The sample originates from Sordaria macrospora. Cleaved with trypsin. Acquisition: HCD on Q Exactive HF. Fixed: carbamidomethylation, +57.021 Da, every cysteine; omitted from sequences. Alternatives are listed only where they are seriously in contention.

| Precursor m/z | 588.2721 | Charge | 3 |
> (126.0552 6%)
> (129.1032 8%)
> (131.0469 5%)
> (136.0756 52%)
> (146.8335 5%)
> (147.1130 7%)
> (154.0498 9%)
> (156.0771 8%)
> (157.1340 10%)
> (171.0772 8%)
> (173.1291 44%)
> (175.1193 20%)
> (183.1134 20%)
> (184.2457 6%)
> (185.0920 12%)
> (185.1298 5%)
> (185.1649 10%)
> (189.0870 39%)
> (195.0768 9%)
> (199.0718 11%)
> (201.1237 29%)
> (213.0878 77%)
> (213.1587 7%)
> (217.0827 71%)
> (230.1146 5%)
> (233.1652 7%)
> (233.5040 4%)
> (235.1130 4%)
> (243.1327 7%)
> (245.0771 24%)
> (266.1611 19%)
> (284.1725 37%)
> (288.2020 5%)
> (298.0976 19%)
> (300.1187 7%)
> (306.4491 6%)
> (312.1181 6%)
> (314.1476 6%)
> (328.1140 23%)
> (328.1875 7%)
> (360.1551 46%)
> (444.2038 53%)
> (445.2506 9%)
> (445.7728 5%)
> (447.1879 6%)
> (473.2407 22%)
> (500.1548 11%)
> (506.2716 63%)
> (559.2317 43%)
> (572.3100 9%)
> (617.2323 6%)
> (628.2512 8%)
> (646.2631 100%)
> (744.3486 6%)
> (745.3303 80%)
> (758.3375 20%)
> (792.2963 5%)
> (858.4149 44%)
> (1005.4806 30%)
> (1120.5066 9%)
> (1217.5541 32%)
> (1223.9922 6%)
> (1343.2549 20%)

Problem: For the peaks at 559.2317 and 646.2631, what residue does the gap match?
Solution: For a gap of 87.0314, the match is serine (S), with residue mass 87.0320.

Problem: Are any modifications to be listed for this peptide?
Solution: Reportable modification: yes; deamidation on N12.

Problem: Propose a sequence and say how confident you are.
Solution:
1. ISETDPDFLVSN(deam)CHK [99%]

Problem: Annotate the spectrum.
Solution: {"129.1032": "y1-18", "147.1130": "y1", "173.1291": "a2", "183.1134": "b2-18", "185.0920": "int(DP-28)", "185.1649": "int(LV-28)", "189.0870": "int(SE-28)", "199.0718": "int(SE-18)", "201.1237": "b2", "213.0878": "int(DP)", "213.1587": "int(LV)", "217.0827": "int(SE)", "266.1611": "y2-18", "284.1725": "y2", "298.0976": "int(CH)", "328.1140": "int(DPD)", "360.1551": "int(PDF)", "444.2038": "y3", "473.2407": "int(PDFL)", "500.1548": "int(SN(deam)CH)", "559.2317": "y4", "572.3100": "int(PDFLV)", "628.2512": "y5-18", "646.2631": "y5", "745.3303": "y6", "858.4149": "y7", "1005.4806": "y8", "1120.5066": "y9", "1217.5541": "y10"}

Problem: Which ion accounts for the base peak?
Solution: m/z 646.2631 represents y5, namely the last 5 residues (SNCHK), charge 1+.

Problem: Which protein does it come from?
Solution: Aminotransferase class V domain-containing protein (SMACR_07302, A0A8S8ZNT8), residues 232 to 246.

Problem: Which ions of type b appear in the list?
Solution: b2.